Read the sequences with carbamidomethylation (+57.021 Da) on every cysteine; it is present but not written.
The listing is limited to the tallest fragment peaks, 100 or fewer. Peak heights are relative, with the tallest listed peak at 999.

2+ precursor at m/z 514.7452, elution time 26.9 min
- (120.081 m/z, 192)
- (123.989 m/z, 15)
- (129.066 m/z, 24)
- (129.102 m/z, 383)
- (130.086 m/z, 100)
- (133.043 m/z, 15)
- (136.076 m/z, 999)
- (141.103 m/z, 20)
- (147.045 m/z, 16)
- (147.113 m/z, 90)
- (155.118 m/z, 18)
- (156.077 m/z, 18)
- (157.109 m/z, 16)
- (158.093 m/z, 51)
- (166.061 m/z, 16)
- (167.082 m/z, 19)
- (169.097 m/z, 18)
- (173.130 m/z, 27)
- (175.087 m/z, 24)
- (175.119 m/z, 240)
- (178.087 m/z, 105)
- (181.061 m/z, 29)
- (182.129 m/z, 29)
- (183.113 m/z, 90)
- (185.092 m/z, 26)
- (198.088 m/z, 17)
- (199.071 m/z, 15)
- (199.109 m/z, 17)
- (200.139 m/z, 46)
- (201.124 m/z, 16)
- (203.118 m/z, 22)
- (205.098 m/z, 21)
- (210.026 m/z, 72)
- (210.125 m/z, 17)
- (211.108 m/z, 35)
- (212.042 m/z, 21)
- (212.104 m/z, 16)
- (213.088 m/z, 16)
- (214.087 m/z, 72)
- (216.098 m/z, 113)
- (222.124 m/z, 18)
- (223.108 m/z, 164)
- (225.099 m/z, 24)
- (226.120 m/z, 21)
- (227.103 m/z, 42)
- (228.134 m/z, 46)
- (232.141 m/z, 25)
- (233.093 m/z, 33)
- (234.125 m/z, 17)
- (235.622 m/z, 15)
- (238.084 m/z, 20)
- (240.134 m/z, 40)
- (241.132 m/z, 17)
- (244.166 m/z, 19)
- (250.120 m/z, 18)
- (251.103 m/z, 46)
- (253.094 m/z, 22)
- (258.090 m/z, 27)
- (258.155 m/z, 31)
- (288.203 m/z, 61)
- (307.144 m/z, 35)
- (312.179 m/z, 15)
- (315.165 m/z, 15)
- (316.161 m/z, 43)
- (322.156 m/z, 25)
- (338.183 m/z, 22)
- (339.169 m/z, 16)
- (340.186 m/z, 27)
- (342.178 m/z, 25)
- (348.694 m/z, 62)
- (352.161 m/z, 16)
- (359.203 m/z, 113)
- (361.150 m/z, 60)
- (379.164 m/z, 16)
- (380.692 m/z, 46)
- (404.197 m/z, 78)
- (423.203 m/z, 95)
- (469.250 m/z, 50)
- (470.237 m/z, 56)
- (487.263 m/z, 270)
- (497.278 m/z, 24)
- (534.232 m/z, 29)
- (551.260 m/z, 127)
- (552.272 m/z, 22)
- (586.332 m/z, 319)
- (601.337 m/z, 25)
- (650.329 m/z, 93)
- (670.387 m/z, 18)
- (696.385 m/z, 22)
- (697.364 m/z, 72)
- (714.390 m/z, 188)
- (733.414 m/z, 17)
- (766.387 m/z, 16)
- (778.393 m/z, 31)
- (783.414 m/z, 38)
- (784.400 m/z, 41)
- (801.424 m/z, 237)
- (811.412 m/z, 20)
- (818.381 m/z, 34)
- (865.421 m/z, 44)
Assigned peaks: imm. Y 136.076, y1-H2O 157.109, y1-NH3 158.093, y1 175.119, a2 223.108, b2-H2O 233.093, b2 251.103, y2-CH4SO 258.155, SQV internal 315.165, y2 322.156, y3-CH4SO 359.203, b3-H2O 361.150, b3 379.164, y6-H2O++ 380.692, y3 423.203, y4-CH4SO 487.263, y4-NH3 534.232, y4 551.260, y5-CH4SO 586.332, y5 650.329, y6-CH4SO 714.390, y6 778.393, y7-CH4SO 801.424, y7 865.421
Sequences that fit:
1. YSQVQTM[Oxidation]R (0.99)
Chemical formula: C42H69N13O15S
Monoisotopic mass: 1027.4757 Da
Error: +0.2 ppm
Matched intensity: 52%
Backbone bonds with an ion: 7 of 7
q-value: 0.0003

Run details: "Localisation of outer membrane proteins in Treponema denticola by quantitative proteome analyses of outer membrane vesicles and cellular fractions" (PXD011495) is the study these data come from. Sample species: Treponema denticola ATCC 35405. Recorded for this sample: strain: ATCC 35405. The proteins had been digested by trypsin. Spectra were recorded on Q Exactive using HCD fragmentation.